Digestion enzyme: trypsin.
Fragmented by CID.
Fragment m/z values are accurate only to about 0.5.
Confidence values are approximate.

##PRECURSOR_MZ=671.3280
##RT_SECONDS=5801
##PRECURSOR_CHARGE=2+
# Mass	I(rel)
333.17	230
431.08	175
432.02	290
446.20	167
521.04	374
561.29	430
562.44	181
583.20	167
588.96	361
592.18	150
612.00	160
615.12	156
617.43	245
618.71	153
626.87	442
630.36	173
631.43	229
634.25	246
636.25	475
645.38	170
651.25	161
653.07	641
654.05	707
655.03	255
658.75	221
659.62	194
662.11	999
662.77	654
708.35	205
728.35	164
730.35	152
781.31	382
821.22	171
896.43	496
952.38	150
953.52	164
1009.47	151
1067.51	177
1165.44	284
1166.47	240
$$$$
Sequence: NFAIDFLMGGVSA
P(correct): 0.50
Could also be: NFALDFLMGGVSA (prob. 0.50)
These differ only by I and L, which have the same mass.
Fragment annotation under the best match: 333.17 is b3 or y4 | 446.20 is b4 | 521.04 is y6 | 561.29 is b5 | 562.44 is b5 M+1 | 634.25 is y7 | 662.11 is prec-H2O++ | 708.35 is b6 | 781.31 is y8 | 896.43 is y9 | 952.38 is b8 | 1009.47 is y10 or b9 | 1165.44 is b11 | 1166.47 is b11 M+1